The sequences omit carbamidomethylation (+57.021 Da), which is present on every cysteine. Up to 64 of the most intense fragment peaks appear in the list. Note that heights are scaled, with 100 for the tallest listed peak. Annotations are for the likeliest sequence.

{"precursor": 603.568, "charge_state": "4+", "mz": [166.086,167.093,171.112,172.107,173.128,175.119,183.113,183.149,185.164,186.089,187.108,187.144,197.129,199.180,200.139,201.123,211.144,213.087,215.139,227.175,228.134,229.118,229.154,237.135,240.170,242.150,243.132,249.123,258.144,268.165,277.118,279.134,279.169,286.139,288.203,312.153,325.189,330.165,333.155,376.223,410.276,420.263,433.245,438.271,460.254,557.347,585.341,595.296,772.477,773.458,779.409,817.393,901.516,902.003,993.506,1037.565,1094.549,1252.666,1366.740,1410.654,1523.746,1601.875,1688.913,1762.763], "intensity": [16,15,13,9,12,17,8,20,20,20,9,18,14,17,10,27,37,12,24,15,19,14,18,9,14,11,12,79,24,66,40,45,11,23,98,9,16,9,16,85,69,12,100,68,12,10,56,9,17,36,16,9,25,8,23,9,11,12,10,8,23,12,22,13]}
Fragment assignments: 175.12 y1, 288.20 y2, 460.25 y4, 773.46 y7, 901.52 y8, 1366.74 y12, 902.00 y16^2+, 277.12 b2, 249.12 a2, 286.14 internal-LGN[Deamidated], 333.16 internal-NAF
Best hit: FENAFLSHVISQHQSLLGN[Deamidated]IR
Est. probability: 90%
Monoisotopic mass: 2410.2393 Da
Bonds covered: 8 of 20
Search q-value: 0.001
Residues whose order the peaks leave open: F1-E2, N3-F5, L6-V9, I10-H13, S15-L17, G18-N19

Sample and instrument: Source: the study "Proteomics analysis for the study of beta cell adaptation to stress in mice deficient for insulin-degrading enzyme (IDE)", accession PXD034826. The sample was taken from Mus musculus. Enzyme: trypsin. MS instrument: timsTOF. Charge deconvolution was applied to those fragments whose charge was readable.